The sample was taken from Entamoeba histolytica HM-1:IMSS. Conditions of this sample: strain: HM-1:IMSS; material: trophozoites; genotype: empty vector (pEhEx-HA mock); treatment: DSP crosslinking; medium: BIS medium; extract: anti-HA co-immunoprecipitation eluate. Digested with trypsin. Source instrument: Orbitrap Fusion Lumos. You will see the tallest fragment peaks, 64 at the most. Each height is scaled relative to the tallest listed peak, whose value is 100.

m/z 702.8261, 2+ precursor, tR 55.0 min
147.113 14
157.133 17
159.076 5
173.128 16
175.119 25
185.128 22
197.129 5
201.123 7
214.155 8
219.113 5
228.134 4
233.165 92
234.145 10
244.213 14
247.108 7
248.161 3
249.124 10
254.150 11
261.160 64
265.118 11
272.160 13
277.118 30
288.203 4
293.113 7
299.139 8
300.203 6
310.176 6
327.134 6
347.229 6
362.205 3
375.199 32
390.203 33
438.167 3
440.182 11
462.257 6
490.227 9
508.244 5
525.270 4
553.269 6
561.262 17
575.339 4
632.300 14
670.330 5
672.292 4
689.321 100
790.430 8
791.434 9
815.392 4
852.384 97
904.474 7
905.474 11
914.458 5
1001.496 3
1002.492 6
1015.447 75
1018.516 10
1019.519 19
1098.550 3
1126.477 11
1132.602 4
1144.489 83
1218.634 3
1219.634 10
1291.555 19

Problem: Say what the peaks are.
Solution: y1 = 175.119; a2 = 233.165; internal-FE-CO = 249.124; b2 = 261.160; internal-EY-CO = 265.118; internal-FE = 277.118; internal-EY = 293.113; internal-YY-CO = 299.139; internal-YY = 327.134; a3 = 362.205; y3 = 375.199; b3 = 390.203; internal-FEY = 440.182; y4 = 490.227; a4 = 525.270; b4 = 553.269; y5 = 561.262; y6 = 632.300; y7-NH3 = 672.292; y7 = 689.321; y8 = 852.384; y9 = 1015.447; y10-H2O = 1126.477; y10 = 1144.489; y11 = 1291.555

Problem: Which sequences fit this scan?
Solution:
- IFEYYGAADAER 0.99
Likely also present: LASLNNSGALDLSK/2 at m/z 701.88, with y1 = 147.113; b2 = 185.128; y2 = 234.145; b3 = 272.160; y3 = 347.229; y4 = 462.257; y5 = 575.339; y8 = 790.430; y9 = 904.474; y10 = 1018.516; y12 = 1218.634